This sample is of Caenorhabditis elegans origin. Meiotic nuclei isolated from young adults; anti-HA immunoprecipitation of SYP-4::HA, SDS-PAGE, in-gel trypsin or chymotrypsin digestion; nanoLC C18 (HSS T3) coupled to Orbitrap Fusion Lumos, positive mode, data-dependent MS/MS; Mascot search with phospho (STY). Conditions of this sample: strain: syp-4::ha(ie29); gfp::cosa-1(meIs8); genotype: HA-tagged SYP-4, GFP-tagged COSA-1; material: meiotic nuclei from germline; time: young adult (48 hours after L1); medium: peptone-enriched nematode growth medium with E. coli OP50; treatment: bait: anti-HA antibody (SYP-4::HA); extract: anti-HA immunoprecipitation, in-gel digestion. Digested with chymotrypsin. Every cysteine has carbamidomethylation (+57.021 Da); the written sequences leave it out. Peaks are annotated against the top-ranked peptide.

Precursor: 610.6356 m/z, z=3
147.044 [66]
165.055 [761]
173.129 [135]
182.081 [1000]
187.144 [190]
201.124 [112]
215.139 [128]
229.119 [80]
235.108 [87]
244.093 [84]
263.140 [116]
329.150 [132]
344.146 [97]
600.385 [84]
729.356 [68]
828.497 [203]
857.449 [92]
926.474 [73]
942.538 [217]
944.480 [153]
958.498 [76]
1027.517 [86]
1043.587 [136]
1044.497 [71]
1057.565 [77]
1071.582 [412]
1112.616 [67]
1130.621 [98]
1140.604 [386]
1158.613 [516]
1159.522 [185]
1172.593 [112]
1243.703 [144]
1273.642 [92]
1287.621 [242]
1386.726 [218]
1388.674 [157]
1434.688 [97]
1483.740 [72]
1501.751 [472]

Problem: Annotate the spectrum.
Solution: 182.081 = y1 +Y; 329.150 = y2 +F; 215.139 = b2 +LT; 600.385 = b5 +KTR; 828.497 = b7 +VE; 942.538 = b8 +N; 1071.582 = b9 +E; 1158.613 = b10 +S; 1386.726 = b12 +LD; 1501.751 = b13 +D; 1140.604 = b10-H2O; 1483.740 = b13-H2O; 187.144 = a2; 1043.587 = a9; 1130.621 = a10; 173.129 = int. SL-CO; 201.124 = int. SL; 229.119 = int. VE; 244.093 = int. EN; 344.146 = int. LDD

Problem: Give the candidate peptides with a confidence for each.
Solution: LTKTRVENESLDDFY [99%]

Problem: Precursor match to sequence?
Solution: The calculated m/z is 610.6354, so the error is +0.4 ppm.

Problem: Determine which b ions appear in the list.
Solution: b2, b5, b7, b8, b9, b10, b12 and b13.

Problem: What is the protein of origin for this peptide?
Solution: Mitochondrial Ribosomal Protein, Small (mrps-30, O61818), residues 158 to 172.

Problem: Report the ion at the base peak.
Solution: m/z 182.081 corresponds to y1, i.e. the last residue (Y), charge 1+.